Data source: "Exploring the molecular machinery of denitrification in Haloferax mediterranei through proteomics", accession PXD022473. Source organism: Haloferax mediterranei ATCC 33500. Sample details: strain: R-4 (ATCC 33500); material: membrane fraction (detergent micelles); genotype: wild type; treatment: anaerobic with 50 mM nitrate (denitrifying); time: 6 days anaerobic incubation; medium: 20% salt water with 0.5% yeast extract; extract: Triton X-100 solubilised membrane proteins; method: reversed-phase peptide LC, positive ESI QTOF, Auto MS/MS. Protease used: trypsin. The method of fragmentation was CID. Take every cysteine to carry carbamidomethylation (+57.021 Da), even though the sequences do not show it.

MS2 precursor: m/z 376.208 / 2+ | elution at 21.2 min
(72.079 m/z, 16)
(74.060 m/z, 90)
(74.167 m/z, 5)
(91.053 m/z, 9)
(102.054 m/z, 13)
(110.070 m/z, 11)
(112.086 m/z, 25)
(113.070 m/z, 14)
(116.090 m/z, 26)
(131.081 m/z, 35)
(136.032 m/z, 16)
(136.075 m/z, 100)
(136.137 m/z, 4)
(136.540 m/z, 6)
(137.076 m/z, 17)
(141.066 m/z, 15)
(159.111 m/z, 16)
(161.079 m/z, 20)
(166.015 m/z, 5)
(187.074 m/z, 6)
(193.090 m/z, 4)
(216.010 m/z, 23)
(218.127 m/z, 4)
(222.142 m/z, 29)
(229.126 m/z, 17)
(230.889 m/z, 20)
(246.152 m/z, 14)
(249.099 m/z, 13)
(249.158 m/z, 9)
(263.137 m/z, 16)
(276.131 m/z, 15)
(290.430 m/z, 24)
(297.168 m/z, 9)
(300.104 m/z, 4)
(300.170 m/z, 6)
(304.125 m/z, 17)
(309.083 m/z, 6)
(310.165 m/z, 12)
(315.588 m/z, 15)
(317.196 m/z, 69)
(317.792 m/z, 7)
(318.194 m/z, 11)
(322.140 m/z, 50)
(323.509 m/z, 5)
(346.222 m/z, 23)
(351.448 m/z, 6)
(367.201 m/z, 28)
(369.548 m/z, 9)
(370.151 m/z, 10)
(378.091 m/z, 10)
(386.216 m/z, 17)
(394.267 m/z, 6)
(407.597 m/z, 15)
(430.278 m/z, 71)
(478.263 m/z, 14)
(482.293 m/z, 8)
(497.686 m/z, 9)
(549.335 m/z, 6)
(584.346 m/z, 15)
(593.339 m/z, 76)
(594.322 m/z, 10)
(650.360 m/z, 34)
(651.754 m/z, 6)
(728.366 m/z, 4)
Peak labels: 136.08 (imm(Y)) | 74.06 (a1) | 593.34 (y5) | 430.28 (y4) | 317.20 (y3) | 322.14 (b3) | 131.08 (a2) | 650.36 (y6) | 367.20 (precursor-H2O++) | 112.09 (imm(R-NH3)) | 304.13 (b3-H2O) | 229.13 (y2-NH3) | 141.07 (b2-H2O) | 246.15 (y2) | 297.17 (y5++) | 300.17 (y3-NH3)
Candidate: TGYLAAR
Match confidence: 0.99
Modified residues: none | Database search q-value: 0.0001 | Source protein: Dolichyl-phosphate beta-D-mannosyltransferase (wcaA, I3R6H5) | Order not fixed by the main ion series: A6-R7